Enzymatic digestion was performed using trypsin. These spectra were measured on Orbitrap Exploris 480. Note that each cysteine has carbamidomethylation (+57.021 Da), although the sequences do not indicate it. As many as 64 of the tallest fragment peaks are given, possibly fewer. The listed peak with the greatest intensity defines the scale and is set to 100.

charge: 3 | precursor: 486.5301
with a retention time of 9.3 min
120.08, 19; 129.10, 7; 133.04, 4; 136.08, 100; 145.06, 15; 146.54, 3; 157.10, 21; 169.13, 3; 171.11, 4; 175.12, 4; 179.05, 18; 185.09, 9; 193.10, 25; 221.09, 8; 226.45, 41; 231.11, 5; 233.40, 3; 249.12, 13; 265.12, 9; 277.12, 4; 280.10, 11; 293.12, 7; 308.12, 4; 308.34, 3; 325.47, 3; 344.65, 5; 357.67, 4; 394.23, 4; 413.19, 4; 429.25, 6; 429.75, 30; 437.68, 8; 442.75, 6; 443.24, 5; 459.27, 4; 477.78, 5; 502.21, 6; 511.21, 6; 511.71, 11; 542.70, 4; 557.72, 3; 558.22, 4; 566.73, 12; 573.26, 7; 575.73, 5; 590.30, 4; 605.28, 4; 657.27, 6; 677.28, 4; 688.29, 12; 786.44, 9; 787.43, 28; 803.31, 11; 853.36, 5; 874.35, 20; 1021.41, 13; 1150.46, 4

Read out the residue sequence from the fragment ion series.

With a charge of 3+, the precursor at m/z 486.5301 amounts to 1456.568 Da as a neutral molecule.

y series, C-terminal end first, starting from the mass of water plus a proton (19.018):
y1 179.05: +160.03 = C(+57.02)
y2 280.10: +101.05 = T
y4 573.26: +293.16 = a gap (could be H + R, in either order)
y5 688.29: +115.03 = D
y6 803.31: +115.02 = D
y7 874.35: +71.04 = A
y8 1021.41: +147.06 = F
y9 1150.46: +129.05 = E
The whole peptide (MH+) lies 307.12 above the last y ion, matching a gap (could be C(+57.02) + F, in either order)

b ions in order from the N-terminus, measured from a proton (1.007):
b2 145.06: +144.05 = a gap (could be G + S, in either order)
b3 308.12: +163.06 = Y

Sequence with mass gaps: [144.05 Da]YEFADD[293.16 Da]TC.

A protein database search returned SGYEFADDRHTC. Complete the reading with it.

- SG: calculated 144.053, observed 144.05
- RH: calculated 293.160, observed 293.16
Its calculated mass is 1456.568 Da, and the precursor gives 1456.568.

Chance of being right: 0.99
Interpreted peaks:
- immonium F, 120.08
- immonium C(cam), 133.04
- immonium Y, 136.08
- b2, 145.06
- y1, 179.05
- int GY-28, 193.10
- int GY, 221.09
- int EF-28, 249.12
- int YE-28, 265.12
- int EF, 277.12
- y2, 280.10
- int YE, 293.12
- b3, 308.12
- y5^2, 344.65
- y7^2, 437.68
- y8-18^2, 502.21
- y8^2, 511.21
- y9-18^2, 566.73
- y4, 573.26
- y9^2, 575.73
- y10^2, 657.27
- y5, 688.29
- y6, 803.31
- y7, 874.35
- y8, 1021.41
- y9, 1150.46